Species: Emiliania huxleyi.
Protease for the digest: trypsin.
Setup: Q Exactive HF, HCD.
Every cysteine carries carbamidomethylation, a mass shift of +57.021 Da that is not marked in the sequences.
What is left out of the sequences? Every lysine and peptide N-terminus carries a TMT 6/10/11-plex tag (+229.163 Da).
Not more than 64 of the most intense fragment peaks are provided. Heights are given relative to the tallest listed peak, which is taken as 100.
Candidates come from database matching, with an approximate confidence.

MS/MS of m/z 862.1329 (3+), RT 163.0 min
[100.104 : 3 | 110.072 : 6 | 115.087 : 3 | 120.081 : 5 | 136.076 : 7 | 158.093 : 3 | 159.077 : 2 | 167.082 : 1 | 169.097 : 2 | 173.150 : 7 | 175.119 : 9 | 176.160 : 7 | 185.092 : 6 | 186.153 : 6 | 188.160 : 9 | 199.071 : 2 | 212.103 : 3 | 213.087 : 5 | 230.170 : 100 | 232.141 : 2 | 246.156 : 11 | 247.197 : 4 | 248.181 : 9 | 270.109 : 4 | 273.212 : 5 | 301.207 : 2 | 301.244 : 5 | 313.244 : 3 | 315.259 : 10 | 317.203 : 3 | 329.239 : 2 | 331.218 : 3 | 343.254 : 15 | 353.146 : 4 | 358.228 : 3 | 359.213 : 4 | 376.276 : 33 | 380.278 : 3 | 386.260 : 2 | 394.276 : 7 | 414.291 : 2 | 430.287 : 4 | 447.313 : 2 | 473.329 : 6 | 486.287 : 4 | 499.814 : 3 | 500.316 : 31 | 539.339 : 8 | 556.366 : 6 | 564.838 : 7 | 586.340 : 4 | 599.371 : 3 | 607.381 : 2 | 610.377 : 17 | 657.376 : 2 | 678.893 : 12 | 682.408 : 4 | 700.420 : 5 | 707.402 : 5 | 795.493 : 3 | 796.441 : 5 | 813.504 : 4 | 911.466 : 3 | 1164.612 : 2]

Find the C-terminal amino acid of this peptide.
Lysine [K].

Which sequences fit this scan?
- LSKPDELDGLM[Oxidation]DADAYK (secure)

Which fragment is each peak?
- immonium Y, 136.076
- tag ion, 230.170
- a1, 315.259
- b1, 343.254
- y1, 376.276
- b3^2, 394.276
- b2, 430.287
- b5^2, 500.316
- y2, 539.339
- b6^2, 564.838
- y3, 610.377
- SKPD internal, 657.376
- b8^2, 678.893
- b9^2, 707.402
- y5, 796.441
- y6, 911.466
- y9-CH4SO, 1164.612

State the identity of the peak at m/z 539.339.
m/z: 539.339 | Ion: y2 | Description: the last 2 residues (YK), charge 1+

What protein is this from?
Glycine cleavage system H protein (EMIHUDRAFT_433753, R1DPK6), residues 130 to 146.

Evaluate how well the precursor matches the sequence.
m/z (calc) = 862.1310; error = +2.2 ppm.